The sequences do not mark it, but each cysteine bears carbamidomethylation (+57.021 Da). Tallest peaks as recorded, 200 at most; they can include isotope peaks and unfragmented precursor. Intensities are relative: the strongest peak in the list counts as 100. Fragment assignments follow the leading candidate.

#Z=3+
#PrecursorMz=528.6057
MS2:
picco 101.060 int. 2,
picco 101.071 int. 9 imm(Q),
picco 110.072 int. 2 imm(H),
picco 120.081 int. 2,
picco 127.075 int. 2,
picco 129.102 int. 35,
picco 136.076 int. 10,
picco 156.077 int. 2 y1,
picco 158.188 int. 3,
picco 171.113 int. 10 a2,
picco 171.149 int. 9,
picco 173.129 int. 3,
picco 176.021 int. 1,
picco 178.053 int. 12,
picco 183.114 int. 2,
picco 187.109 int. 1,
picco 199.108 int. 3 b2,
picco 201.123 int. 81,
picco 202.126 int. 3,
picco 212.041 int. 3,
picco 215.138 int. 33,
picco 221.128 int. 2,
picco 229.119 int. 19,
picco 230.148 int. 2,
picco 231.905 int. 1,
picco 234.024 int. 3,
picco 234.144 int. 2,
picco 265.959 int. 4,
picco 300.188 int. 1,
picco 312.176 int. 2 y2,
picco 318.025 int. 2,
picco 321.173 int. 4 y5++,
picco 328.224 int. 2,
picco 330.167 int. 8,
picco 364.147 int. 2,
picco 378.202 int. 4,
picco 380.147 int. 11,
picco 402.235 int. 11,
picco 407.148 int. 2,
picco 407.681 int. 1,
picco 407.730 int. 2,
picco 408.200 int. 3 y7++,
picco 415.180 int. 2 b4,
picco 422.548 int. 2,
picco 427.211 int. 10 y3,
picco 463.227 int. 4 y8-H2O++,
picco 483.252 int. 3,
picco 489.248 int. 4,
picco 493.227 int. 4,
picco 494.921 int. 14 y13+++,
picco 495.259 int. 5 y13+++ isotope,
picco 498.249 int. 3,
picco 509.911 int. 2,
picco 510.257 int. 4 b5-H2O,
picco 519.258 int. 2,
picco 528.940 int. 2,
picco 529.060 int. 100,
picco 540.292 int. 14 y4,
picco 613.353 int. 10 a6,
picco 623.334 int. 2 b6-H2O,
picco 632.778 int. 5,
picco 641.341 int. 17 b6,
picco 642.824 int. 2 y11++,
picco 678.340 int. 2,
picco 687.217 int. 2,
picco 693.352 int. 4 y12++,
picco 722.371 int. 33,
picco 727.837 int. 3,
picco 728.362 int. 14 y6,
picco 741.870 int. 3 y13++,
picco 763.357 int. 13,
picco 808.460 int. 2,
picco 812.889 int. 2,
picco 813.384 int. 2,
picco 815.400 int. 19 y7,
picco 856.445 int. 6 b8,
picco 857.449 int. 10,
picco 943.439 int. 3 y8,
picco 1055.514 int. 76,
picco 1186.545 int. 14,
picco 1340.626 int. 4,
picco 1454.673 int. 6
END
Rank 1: TPTDLLQSSTLDRH, 99%
Molecular formula: C66H110N20O25; Calculated monoisotopic mass: 1582.7951 Da; Precursor mass error: +0.1 ppm; Intensity explained: 22%; Bonds covered: 12 of 13; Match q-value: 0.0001; Residues the ladder does not order: none

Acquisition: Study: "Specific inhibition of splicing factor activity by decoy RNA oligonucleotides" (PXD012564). Sample: Homo sapiens. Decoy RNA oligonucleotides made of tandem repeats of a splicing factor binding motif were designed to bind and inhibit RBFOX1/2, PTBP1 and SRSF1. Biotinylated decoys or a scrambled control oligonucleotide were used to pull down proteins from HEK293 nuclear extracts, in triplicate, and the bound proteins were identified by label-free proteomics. Sample details: strain: HEK293; material: nuclear extract; extract: biotinylated RNA oligonucleotide pull-down. The protein sample was treated with trypsin for digestion. MS/MS acquired on Q Exactive. Multiply charged fragments may be listed at their singly charged m/z, since the data were charge-deconvoluted.